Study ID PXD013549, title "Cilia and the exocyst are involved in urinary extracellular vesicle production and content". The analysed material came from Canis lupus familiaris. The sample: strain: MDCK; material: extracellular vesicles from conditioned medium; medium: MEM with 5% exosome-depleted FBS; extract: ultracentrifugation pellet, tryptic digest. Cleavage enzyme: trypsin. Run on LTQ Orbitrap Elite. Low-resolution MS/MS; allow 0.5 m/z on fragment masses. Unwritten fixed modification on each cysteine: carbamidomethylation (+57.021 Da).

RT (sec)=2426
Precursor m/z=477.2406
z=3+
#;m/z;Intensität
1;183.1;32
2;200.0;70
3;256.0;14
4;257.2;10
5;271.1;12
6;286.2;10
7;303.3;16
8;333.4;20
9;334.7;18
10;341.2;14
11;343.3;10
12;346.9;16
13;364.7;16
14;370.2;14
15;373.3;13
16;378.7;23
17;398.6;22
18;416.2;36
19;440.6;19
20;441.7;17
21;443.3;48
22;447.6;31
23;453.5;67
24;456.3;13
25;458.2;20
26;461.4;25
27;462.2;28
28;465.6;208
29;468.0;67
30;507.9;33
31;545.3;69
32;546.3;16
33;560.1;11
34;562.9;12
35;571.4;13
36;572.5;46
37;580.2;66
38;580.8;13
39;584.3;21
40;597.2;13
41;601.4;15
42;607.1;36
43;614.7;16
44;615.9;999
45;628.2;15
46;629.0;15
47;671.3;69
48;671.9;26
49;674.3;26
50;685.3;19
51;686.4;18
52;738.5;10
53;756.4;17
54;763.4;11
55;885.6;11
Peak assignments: b2-NH3 183.1, b2 200.0, b7²⁺ 378.7, y3 416.2, b8²⁺ 443.3, b9²⁺ 507.9, y4 545.3, y4 isotope 546.3, y9²⁺ 580.2, y10²⁺ 615.9, y5 674.3
Candidate: AQAEREAEELQR, probability 99%
Calculated mass: 1428.6957 Da
Precursor mass error: +3.0 ppm
Share of listed intensity explained: 56%
Backbone bonds with an ion: 5 of 11
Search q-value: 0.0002
Source protein: Plectin (PLEC, A0A8I3N0L9)
Organism: Canis lupus
Neutral mass: 1428.700 Da